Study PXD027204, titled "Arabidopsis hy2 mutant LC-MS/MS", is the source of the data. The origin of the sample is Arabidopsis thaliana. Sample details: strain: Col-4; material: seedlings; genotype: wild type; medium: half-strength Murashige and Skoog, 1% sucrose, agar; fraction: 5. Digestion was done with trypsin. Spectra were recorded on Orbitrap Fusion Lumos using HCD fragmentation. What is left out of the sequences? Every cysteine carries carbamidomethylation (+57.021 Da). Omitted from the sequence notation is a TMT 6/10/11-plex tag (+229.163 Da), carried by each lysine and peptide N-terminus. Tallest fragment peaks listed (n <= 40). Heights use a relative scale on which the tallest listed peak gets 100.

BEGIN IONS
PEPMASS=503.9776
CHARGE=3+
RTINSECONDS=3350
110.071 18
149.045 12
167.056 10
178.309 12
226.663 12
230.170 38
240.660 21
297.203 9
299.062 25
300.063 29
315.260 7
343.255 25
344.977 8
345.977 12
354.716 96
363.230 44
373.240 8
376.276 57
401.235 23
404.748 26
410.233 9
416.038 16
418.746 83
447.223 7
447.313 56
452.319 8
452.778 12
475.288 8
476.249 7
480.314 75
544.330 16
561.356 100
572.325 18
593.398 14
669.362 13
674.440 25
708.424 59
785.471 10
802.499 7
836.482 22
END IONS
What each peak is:
561.356	y3
354.716	b4++
418.746	b5++
480.314	b2
708.424	b4
376.276	y1
447.313	y2
230.170	tag ion
674.440	y4
343.255	b1
836.482	b5
240.660	b2++
110.071	Imm-H
544.330	y3-NH3
593.398	b3
785.471	y5-NH3
297.203	b3++
410.233	b5-NH3++
475.288	b6++
452.319	a2
315.260	a1
802.499	y5
Likeliest peptide: IHLDQLNAK
Certainty: 99%
Chemical formula: C62[13C]8H118N16[15N]2O18; Matched intensity: 72%; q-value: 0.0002; Neutral mass: 1508.911 Da; Order not fixed by the main ion series: none